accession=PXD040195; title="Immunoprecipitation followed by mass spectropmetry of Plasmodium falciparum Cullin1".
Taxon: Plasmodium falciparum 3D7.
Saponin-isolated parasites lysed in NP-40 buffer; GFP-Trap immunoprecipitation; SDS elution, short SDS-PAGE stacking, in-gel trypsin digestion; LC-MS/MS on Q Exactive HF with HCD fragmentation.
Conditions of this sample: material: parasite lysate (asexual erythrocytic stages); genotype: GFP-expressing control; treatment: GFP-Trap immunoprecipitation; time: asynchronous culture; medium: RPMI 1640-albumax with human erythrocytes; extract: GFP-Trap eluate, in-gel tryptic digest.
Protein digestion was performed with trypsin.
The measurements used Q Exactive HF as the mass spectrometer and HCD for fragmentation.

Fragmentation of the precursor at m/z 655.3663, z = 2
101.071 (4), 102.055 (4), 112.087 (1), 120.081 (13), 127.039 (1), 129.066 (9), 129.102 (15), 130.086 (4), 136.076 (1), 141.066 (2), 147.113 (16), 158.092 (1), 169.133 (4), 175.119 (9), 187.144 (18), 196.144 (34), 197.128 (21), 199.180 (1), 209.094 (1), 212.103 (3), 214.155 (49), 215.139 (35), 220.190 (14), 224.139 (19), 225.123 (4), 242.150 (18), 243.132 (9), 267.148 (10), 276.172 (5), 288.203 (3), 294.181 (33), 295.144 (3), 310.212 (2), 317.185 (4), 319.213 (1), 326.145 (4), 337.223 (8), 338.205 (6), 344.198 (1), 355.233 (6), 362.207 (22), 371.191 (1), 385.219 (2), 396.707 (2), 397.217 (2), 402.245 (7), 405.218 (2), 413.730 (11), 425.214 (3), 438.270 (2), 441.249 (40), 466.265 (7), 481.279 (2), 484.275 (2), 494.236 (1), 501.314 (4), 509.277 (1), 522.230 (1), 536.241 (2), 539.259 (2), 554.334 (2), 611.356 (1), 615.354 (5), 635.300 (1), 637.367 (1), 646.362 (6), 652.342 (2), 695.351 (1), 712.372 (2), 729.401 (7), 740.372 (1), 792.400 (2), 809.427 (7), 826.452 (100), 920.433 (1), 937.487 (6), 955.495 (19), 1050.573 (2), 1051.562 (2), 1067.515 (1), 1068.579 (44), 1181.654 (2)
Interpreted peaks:
y1	175.119
y2	288.203
y3	402.245
y4	501.314
y5	615.354
y6	729.401
y7	826.452
y7 2+	413.730
y8	955.495
y9	1068.579
y10	1181.654
b2	242.150
b3	355.233
b4	484.275
y1-NH3	158.092
y3-NH3	385.219
y6-NH3	712.372
y7-NH3 2+	405.218
y8-H2O	937.487
y9-H2O	1050.573
y9-NH3	1051.562
b2-H2O	224.139
b2-NH3	225.123
b3-H2O	337.223
b3-NH3	338.205
b4-H2O	466.265
a1	101.071
a2	214.155
parent-H2O 2+	646.362
int(PN)	212.103
int(LE-CO)	215.139
int(LE)	243.132
int(PNN)	326.145
int(PNNV)	425.214
int(NVNL)	441.249
int(PNNVN)	539.259
int(PNNVNL)	652.342
immonium E	102.055
immonium R-NH3	112.087
Sequence: QILEPNNVNLR
Probability correct: 99%
Next best: none
PTMs: none
Matched intensity: 63%
Cleavages seen: 10 of 10
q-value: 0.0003
Organism: Plasmodium falciparum